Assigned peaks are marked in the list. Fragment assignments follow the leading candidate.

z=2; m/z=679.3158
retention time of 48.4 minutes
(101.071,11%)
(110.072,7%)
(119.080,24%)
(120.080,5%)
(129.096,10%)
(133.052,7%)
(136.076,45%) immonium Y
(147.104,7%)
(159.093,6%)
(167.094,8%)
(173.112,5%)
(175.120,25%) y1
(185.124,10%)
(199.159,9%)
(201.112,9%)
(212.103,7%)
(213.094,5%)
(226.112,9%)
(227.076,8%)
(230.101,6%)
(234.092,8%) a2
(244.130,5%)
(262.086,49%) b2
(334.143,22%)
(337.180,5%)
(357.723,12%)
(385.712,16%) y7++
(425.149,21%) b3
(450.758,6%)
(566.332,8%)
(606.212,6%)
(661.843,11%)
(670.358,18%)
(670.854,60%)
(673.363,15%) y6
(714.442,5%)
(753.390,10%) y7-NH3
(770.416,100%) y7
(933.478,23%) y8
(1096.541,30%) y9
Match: TC[Carbamidomethyl]YYPPTSVNR (0.99)
Modifications: carbamidomethylation on C2
Molecular formula: C59H88N16O19S
Calculated mass: 1356.6132 Da
Intensity explained: 52%
Cleavage: one end was not made by the enzyme

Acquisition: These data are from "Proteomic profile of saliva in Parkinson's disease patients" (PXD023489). Source species: Homo sapiens. The protein sample was treated with trypsin for digestion. Instrument | Q Exactive.